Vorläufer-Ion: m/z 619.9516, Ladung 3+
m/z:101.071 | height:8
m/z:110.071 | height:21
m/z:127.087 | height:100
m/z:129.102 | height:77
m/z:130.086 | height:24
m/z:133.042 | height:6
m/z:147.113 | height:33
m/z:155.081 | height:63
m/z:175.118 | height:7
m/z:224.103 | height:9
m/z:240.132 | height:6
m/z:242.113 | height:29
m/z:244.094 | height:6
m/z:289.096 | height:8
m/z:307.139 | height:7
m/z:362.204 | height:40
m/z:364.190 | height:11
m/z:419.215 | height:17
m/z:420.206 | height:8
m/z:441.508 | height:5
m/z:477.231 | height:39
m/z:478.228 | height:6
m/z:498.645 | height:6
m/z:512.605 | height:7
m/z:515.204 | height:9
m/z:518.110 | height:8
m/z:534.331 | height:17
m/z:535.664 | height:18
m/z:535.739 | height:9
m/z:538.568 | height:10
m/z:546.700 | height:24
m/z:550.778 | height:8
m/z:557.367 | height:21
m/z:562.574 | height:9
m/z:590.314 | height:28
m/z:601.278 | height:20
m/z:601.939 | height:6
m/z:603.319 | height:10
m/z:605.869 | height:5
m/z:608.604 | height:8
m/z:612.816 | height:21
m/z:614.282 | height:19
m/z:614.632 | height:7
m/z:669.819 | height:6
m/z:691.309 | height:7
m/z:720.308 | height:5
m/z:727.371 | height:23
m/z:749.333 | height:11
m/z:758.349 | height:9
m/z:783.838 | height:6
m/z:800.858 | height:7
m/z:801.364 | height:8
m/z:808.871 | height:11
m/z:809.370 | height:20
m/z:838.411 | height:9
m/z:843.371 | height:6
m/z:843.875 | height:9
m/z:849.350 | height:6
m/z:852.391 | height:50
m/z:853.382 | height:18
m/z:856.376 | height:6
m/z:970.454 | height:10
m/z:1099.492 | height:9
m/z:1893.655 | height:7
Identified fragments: 147.113 (y1); 362.204 (y3); 477.231 (y4); 590.314 (y5); 727.371 (y6); 364.190 (y6^2); 970.454 (y8); 1099.492 (y9); 758.349 (y12^2); 808.871 (y13^2); 852.391 (y14^2); 155.081 (b2); 242.113 (b3); 691.309 (b12^2); 856.376 (b15^2); 129.102 (y1-H2O); 130.086 (y1-NH3); 838.411 (y7-NH3); 419.215 (y7-H2O^2); 669.819 (y11-NH3^2); 749.333 (y12-H2O^2); 843.371 (y14-H2O^2); 843.875 (y14-NH3^2); 224.103 (b3-H2O); 783.838 (b14-NH3^2); 127.087 (a2); 614.282 (p-NH3^3); 244.094 (internal N(deam)Q); 289.096 (internal C(cam)Q); 101.071 (Imm-Q); 110.071 (Imm-H); 133.042 (Imm-C(cam)); 809.370 (y13^2 13C)
Top hit: GPSTC(cam)QKEN(deam)QHLDSQK (weak); alternatively GPSTC(cam)QKENQ(deam)HLDSQK (very weak)
The site of the modification is ambiguous.
Species: Homo sapiens | Measured neutral mass: 1856.833 Da

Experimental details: Sample source (organism): Homo sapiens. Conditions of this sample: material: ejaculated spermatozoa. Acquired with HCD fragmentation.